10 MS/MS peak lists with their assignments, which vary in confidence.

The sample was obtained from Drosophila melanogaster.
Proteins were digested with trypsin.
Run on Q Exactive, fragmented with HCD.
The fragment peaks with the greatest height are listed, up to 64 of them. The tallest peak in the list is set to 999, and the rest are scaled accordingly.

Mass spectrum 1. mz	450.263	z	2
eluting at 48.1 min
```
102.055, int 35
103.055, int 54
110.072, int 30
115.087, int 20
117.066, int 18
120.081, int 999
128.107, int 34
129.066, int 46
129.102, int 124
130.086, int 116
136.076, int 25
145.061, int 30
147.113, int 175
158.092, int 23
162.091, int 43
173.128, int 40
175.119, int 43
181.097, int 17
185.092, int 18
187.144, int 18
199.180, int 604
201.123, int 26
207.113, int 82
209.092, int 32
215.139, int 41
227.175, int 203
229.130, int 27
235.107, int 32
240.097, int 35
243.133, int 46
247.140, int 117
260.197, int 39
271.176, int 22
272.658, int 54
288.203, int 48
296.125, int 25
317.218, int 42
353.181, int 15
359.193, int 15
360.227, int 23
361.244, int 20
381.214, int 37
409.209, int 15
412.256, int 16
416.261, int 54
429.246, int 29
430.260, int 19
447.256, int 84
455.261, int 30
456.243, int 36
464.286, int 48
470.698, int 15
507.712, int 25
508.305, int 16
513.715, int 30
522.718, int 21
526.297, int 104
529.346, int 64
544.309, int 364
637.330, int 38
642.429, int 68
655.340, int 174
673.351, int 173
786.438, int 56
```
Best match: ILKGEDPK [40%]
Ions assigned: immonium E 102.055; y1-H2O 129.102; y1-NH3 130.086; y1 147.113; a2 199.180; b2 227.175; y3 359.193; y6-H2O 655.340; y6 673.351; y7 786.438

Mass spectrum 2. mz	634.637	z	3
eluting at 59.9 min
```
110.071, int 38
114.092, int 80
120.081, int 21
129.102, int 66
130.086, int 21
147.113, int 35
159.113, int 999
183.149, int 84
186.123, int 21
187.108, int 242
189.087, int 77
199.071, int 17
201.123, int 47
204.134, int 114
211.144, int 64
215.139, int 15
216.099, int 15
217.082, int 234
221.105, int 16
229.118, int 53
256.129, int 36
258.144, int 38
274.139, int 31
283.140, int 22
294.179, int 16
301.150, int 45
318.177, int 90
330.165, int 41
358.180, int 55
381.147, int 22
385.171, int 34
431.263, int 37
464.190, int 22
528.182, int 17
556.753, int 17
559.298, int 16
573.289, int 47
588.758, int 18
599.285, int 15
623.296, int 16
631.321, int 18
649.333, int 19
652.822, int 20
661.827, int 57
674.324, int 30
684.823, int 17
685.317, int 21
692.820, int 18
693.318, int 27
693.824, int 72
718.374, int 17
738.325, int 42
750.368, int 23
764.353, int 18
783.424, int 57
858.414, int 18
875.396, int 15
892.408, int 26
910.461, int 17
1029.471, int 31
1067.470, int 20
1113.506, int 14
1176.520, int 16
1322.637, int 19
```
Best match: no confident match

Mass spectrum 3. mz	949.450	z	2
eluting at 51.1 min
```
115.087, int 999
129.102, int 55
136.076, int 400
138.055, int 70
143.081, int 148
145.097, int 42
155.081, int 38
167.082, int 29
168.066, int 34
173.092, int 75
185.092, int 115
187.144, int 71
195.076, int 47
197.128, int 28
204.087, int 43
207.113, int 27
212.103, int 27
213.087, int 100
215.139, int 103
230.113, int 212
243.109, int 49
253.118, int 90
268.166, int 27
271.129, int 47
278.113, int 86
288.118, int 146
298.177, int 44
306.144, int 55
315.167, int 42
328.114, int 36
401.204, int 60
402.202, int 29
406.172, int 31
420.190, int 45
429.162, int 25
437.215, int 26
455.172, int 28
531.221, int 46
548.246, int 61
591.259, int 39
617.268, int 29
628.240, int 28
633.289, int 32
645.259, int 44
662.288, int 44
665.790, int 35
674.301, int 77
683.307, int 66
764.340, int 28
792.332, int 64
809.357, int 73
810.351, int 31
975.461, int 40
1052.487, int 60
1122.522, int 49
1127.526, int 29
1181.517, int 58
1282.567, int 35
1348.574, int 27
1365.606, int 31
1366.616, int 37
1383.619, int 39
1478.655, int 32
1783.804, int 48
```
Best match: unidentified

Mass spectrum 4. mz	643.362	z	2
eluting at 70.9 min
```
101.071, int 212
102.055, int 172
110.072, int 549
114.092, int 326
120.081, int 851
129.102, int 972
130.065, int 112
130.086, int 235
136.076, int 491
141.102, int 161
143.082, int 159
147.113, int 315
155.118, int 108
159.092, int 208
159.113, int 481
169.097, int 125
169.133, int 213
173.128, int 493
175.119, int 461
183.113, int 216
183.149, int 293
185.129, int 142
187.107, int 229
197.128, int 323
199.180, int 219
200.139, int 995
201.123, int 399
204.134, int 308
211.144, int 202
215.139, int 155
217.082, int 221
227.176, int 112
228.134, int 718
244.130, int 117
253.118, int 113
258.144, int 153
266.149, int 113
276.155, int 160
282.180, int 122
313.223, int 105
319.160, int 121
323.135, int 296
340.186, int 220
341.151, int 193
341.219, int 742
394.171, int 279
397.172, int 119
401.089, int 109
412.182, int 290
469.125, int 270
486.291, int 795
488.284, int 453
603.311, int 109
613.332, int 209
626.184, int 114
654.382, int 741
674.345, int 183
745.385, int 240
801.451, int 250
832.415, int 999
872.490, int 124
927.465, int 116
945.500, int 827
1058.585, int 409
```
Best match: NLLISAADAIER [99%]
PTMs: none; Backbone bonds with an ion: 8 of 11; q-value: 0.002; Protein match: ATP-binding cassette sub-family D member 1 (Abcd1, Q7JUN3); Order not fixed by the main ion series: N1-L2, A9-E11
Ions assigned: immonium E 102.055; y1 175.119; a2 200.139; b2 228.134; a3 313.223; b3 341.219; y4 488.284; y5 603.311; y6 674.345; y7 745.385; y8 832.415; y9 945.500; y10 1058.585

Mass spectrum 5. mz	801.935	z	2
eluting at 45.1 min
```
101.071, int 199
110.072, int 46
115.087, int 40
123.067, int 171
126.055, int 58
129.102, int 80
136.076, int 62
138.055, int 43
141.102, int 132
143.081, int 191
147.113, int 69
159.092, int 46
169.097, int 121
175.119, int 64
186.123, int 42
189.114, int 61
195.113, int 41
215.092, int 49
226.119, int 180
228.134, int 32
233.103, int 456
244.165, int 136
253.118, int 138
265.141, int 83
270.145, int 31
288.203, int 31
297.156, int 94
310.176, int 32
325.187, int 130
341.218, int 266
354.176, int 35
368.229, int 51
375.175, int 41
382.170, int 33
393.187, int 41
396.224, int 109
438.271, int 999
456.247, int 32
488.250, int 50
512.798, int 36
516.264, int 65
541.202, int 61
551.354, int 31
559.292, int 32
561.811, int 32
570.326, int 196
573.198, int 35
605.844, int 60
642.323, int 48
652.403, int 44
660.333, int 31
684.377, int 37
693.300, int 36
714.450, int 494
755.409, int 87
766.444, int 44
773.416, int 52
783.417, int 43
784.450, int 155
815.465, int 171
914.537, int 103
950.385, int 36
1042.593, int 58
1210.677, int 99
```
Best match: no peptide assigned

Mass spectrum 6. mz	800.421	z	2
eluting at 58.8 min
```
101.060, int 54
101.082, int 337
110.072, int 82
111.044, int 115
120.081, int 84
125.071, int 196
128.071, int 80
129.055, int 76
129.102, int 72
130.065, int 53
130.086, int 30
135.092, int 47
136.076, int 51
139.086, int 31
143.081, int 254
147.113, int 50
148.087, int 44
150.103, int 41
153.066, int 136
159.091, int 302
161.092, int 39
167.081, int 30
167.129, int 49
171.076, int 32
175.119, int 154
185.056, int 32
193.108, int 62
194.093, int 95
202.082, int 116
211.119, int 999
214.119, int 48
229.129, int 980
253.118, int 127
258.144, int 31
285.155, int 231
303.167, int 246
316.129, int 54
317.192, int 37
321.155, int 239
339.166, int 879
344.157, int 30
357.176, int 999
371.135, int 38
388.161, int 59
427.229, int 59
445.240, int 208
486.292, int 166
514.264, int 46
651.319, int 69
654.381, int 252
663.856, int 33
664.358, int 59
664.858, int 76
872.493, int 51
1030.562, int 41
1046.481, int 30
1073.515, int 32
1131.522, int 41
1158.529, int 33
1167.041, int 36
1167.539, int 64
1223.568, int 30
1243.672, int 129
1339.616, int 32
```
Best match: not identified

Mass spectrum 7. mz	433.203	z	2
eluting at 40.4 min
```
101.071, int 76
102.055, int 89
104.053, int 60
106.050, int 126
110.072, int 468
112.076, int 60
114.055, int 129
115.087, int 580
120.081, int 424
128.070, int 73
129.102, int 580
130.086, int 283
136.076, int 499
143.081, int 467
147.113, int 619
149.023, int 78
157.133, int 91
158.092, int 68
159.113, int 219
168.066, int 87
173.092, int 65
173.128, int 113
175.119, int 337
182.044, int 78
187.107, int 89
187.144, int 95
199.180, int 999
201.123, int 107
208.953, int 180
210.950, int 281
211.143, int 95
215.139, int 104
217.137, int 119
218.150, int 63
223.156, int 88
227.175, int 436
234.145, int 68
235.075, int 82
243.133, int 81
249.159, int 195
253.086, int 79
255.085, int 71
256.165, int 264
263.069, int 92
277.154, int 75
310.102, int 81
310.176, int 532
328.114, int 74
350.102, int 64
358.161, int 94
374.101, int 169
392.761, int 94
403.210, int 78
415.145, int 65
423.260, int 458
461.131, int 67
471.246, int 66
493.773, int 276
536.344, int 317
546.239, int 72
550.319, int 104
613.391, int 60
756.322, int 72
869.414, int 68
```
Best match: AALIEDM(+15.99)S [45%]
Ions assigned: immonium E 102.055; immonium M 104.053; y1 106.050; a2 115.087; b2 143.081; y2-H2O 235.075; y2 253.086; b3 256.165; y3-H2O 350.102; y5-CH4SO 546.239

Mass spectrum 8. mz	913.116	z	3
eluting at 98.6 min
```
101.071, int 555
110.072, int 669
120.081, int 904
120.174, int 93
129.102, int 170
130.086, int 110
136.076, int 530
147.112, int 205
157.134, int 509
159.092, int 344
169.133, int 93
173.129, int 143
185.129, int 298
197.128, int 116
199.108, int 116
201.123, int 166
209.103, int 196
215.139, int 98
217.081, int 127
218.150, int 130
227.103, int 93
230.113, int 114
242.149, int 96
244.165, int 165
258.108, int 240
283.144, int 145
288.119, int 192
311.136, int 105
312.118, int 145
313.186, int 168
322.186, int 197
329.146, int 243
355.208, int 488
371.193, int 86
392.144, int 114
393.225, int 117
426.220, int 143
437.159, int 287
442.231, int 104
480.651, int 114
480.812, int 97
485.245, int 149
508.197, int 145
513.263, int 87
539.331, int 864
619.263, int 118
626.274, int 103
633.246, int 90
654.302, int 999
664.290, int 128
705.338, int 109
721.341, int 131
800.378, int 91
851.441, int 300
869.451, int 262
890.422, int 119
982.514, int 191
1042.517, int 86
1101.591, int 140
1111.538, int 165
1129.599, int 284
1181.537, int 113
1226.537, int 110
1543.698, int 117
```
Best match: no confident match

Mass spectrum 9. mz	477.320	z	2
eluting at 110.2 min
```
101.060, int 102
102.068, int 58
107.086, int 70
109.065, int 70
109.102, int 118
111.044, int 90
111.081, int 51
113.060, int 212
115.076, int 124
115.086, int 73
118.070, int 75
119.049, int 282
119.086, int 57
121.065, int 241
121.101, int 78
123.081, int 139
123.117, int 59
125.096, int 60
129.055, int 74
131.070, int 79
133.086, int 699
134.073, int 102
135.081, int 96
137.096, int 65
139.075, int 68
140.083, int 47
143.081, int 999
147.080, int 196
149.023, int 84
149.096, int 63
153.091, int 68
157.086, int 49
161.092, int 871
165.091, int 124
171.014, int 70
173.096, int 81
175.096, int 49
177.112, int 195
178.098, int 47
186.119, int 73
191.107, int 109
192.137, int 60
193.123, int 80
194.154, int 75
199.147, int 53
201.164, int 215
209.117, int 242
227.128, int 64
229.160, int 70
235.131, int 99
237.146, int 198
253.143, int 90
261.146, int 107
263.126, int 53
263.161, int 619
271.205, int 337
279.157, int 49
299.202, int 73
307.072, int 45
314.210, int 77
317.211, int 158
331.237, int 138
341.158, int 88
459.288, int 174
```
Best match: unknown

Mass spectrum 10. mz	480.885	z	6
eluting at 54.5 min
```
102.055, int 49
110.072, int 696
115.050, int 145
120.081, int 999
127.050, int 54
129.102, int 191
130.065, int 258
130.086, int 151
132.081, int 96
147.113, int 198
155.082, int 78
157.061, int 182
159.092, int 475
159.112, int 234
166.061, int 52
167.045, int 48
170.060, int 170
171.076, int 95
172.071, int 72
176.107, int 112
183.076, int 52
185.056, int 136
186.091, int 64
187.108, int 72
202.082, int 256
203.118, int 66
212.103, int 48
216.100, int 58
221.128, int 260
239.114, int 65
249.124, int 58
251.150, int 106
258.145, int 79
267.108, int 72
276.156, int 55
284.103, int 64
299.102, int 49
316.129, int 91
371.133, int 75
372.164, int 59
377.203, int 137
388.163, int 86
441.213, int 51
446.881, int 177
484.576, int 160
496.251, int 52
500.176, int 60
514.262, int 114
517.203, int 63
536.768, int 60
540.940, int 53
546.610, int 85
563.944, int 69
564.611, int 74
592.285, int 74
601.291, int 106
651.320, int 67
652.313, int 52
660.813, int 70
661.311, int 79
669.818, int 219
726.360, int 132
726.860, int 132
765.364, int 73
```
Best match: unidentified